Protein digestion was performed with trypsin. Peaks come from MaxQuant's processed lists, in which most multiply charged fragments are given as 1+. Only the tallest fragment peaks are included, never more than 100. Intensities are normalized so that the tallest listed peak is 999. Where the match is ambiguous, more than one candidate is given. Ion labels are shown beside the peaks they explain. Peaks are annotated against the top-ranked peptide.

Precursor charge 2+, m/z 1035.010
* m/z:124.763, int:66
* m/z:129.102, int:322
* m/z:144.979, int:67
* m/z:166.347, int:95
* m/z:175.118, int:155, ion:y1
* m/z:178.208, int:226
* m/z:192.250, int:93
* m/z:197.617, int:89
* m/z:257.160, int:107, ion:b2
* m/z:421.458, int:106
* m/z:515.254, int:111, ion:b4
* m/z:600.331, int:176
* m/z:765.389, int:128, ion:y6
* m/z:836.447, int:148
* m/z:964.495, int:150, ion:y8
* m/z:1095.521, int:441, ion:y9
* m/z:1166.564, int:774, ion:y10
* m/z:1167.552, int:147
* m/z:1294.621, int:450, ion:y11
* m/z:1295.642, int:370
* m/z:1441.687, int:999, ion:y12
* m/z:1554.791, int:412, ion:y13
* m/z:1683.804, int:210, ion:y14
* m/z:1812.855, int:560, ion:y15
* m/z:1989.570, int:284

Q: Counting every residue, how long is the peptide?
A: Length: 17 residues.

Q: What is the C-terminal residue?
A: Residue: arginine (R).

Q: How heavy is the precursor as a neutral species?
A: A neutral mass of 2068.005 Da follows from (m/z − 1.00728) × 2.

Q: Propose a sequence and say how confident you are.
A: KQEELFQAMQAQYEVAR
Certainty: near certain